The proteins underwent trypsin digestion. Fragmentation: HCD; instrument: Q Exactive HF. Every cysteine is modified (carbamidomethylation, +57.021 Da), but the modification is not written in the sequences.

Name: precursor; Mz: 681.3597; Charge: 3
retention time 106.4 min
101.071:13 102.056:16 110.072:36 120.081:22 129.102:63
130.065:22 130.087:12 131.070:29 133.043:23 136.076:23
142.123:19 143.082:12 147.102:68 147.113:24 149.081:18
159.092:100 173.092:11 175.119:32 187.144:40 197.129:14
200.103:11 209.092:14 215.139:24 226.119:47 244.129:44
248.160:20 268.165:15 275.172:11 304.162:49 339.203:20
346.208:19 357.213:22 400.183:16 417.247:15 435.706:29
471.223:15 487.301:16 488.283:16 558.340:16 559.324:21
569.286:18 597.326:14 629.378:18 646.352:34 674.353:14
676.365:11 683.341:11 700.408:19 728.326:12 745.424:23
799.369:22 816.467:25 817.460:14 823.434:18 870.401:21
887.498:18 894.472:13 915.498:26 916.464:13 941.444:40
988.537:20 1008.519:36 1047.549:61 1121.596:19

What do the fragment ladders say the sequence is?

Since the precursor at m/z 681.3597 has charge 3+, its neutral mass is 2041.057 Da.

y series, read from the C-terminus, starting from water plus a proton (19.018):
y1 147.113: +128.095 = K
y2 275.172: +128.059 = Q
y3 346.208: +71.036 = A
y4 417.247: +71.039 = A
y5 488.283: +71.036 = A
y6 559.324: +71.041 = A
y7 646.352: +87.028 = S
y8 745.424: +99.072 = V
y9 816.467: +71.043 = A
y10 887.498: +71.031 = A
y11 988.537: +101.039 = T
Interval from the last y ion to the full peptide (MH+): 1053.53 = an unassigned stretch

From the N-terminus, the b series, with one proton (1.007) as its origin:
b? 728.326: +727.319 = an unassigned stretch
b? 799.369: +71.043 = A
b? 870.401: +71.032 = A
b? 941.444: +71.043 = A

b 941.444 plus y 988.537 differs from the neutral mass plus two protons by 113.09 = L/I

Sequence with mass gaps: <727.319>AAALTAAVSAAAAQK. Read L as L or I.

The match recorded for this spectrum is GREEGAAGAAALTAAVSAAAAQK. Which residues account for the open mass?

727.319: GREEGAAG, 727.325 by calculation
Whole peptide: calculated 2041.055 Da, measured 2041.057.

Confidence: 99%
Assigned peaks: y1-H2O+ (129.102), int TAA-H2O (226.119), int TAA (244.129), b11+ (941.444), y7+ (646.352), b10++ (435.706), y9+ (816.467), y1+ (147.113), y8+ (745.424), b9+ (799.369), int AALT (357.213), b10+ (870.401), y6+ (559.324), y11+ (988.537), y3+ (346.208), y10+ (887.498), b13-H2O++ (569.286), b9++ (400.183), y5+ (488.283), Imm-E (102.056), y4+ (417.247), b11++ (471.223), Imm-Q (101.071), y1-NH3+ (130.087), b8+ (728.326), y2+ (275.172), int GAA (200.103)